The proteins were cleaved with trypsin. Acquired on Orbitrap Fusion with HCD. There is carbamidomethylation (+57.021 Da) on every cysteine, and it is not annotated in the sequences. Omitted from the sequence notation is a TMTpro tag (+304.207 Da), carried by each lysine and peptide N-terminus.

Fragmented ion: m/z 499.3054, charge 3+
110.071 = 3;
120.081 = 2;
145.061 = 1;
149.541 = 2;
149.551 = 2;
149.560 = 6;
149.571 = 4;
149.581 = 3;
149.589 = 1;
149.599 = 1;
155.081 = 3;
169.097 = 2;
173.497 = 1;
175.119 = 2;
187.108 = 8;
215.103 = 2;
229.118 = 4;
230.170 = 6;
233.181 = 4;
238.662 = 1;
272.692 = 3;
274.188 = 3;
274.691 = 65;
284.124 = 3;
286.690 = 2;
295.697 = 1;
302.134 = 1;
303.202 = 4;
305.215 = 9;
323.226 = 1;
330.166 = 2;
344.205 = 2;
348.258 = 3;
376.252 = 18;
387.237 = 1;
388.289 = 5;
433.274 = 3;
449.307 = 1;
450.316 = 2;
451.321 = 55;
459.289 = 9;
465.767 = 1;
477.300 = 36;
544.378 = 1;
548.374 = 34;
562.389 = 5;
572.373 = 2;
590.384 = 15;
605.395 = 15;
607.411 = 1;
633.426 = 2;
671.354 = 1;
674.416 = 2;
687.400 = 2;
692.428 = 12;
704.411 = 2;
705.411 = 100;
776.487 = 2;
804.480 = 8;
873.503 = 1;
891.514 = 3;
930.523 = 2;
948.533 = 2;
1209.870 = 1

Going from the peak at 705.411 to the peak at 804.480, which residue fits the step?
They sit 99.069 apart, and that matches valine (V) (residue mass 99.068).

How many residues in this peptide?
9 amino acid residues.

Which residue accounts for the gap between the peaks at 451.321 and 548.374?
Between the peaks lies a gap of 97.053, matching proline (P), for which the residue mass is 97.053.

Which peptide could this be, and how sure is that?
ATIDVSGPK (almost certain, 99%)

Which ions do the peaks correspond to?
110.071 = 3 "none";
120.081 = 2 "none";
145.061 = 1 "int. SG";
149.541 = 2 "none";
149.551 = 2 "none";
149.560 = 6 "none";
149.571 = 4 "none";
149.581 = 3 "none";
149.589 = 1 "none";
149.599 = 1 "none";
155.081 = 3 "int. GP";
169.097 = 2 "int. VS-H2O";
173.497 = 1 "none";
175.119 = 2 "none";
187.108 = 8 "int. VS";
215.103 = 2 "int. DV";
229.118 = 4 "int. ID";
230.170 = 6 "none";
233.181 = 4 "none";
238.662 = 1 "none";
272.692 = 3 "none";
274.188 = 3 "none";
274.691 = 65 "y2^2";
284.124 = 3 "int. DVS-H2O";
286.690 = 2 "none";
295.697 = 1 "none";
302.134 = 1 "int. DVS";
303.202 = 4 "y3^2";
305.215 = 9 "whole tag";
323.226 = 1 "none";
330.166 = 2 "int. TID";
344.205 = 2 "none";
348.258 = 3 "a1";
376.252 = 18 "b1";
387.237 = 1 "none";
388.289 = 5 "none";
433.274 = 3 "none";
449.307 = 1 "a2";
450.316 = 2 "none";
451.321 = 55 "y1";
459.289 = 9 "b2-H2O";
465.767 = 1 "none";
477.300 = 36 "b2";
544.378 = 1 "none";
548.374 = 34 "y2";
562.389 = 5 "a3";
572.373 = 2 "b3-H2O";
590.384 = 15 "b3";
605.395 = 15 "y3";
607.411 = 1 "none";
633.426 = 2 "none";
671.354 = 1 "none";
674.416 = 2 "y4-H2O";
687.400 = 2 "b4-H2O";
692.428 = 12 "y4";
704.411 = 2 "none";
705.411 = 100 "b4";
776.487 = 2 "a5";
804.480 = 8 "b5";
873.503 = 1 "b6-H2O";
891.514 = 3 "b6";
930.523 = 2 "b7-H2O";
948.533 = 2 "b7";
1209.870 = 1 "none"

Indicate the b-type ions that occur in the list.
b1, b2, b3, b4, b5, b6 and b7.

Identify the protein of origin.
AHNAK nucleoprotein (Ahnak, E9Q616), residues 1152 to 1160.